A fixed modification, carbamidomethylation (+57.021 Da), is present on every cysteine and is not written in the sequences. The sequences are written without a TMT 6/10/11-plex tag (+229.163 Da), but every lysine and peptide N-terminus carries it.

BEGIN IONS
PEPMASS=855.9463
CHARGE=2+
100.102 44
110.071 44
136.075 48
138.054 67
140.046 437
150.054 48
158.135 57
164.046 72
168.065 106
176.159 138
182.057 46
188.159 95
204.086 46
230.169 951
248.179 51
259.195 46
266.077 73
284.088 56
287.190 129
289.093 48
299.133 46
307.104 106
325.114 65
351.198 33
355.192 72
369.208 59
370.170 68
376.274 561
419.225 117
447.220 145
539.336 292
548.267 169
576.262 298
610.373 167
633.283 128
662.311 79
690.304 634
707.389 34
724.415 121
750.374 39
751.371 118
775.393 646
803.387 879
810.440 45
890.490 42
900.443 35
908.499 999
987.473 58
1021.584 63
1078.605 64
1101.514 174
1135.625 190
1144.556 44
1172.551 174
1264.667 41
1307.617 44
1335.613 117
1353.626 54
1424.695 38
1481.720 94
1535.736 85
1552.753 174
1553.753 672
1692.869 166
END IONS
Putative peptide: GCEGGLPSNAYK, 0.99
Elemental formula: C68[13C]8H121N17[15N]2O23S
Error: -1.9 ppm
Matched intensity: 70%
Cleavages seen: 11 of 11
Protein match: Peptidase C1A papain C-terminal domain-containing protein (NEMVEDRAFT_v1g204928, A7S0K3)
Taxon: Nematostella vectensis
Measured neutral mass: 1709.878 Da
Order taken from the database: none
Fragment matches: 376.274 y1, 539.336 y2, 610.373 y3, 724.415 y4, 908.499 y6, 1021.584 y7, 1078.605 y8, 1135.625 y9, 1264.667 y10, 1424.695 y11, 287.190 b1, 447.220 b2, 576.262 b3, 633.283 b4, 690.304 b5, 803.387 b6, 900.443 b7, 987.473 b8, 1101.514 b9, 1172.551 b10, 1335.613 b11, 707.389 y4-NH3, 890.490 y6-H2O, 259.195 a1, 419.225 a2, 548.267 a3, 662.311 a5, 775.393 a6, 1144.556 a10, 1307.617 a11, 299.133 internal PSN, 370.170 internal PSNA, 136.075 imm(Y), 230.169 intact tag

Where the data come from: Origin (species): Nematostella vectensis. Sample details: material: decellularized mesoglea (extracellular matrix). The digest was prepared with trypsin. Analysis was carried out on Q Exactive.